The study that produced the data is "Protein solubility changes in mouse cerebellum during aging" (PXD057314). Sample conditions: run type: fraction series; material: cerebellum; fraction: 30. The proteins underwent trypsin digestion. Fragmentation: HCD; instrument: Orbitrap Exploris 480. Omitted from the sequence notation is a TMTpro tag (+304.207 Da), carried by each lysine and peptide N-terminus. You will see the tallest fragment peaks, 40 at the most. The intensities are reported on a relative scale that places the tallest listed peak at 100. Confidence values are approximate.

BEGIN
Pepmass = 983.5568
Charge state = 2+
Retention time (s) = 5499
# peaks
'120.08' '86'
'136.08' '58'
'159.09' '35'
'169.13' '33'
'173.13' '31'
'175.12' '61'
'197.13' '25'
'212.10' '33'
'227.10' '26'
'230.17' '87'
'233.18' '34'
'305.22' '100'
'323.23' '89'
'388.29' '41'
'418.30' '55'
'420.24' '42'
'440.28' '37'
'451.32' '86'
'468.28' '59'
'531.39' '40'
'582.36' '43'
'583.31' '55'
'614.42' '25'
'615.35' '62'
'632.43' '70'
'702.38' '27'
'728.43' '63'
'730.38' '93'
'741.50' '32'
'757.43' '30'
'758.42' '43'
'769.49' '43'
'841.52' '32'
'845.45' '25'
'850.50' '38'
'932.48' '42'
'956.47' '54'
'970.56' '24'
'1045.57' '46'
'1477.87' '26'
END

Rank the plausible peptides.
YFLLENNSVMK
Confidence: 99%

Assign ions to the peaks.
120.08	imm(F)
136.08	imm(Y)
305.22	whole tag
440.28	a1
451.32	y1
468.28	b1
582.36	y2
615.35	b2
728.43	b3
841.52	b4
970.56	b5

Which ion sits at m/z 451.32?
m/z 451.32 is due to y1, that is, the last residue (K), charge 1+.

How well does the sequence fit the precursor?
m/z calculated: 983.5518. Resulting error: +5.1 ppm.

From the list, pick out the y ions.
y1 and y2.